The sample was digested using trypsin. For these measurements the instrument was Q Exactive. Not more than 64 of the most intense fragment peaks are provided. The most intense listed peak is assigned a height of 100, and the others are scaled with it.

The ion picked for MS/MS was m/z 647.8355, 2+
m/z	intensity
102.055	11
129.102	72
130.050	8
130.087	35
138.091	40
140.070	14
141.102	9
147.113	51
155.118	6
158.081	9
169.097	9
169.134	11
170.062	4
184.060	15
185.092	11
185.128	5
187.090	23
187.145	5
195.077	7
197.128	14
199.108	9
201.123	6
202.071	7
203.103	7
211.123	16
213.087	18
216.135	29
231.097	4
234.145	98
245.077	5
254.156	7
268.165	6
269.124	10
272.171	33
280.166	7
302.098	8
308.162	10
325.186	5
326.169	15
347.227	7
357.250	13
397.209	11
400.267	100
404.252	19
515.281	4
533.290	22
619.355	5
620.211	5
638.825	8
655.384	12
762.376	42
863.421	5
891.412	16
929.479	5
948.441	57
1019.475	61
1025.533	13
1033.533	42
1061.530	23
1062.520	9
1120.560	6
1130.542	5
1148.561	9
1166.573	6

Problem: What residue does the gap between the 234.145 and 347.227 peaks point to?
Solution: gap=113.082; residue=leucine or isoleucine (L/I); residue mass=113.084

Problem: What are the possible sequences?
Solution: ERFTLDEGLSK - 99%

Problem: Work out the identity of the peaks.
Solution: [(147.113, "y1"), (234.145, "y2"), (347.227, "y3"), (404.252, "y4"), (533.290, "y5"), (762.376, "b6"), (891.412, "b7"), (948.441, "b8"), (1061.530, "b9"), (1148.561, "b10"), (129.102, "y1-H2O"), (130.087, "y1-NH3"), (216.135, "y2-H2O"), (515.281, "y5-H2O"), (269.124, "b2-NH3"), (1130.542, "b10-H2O"), (102.055, "a1"), (863.421, "a7"), (1033.533, "a9"), (1120.560, "a10"), (638.825, "precursor-H2O^2"), (302.098, "int(DEG)")]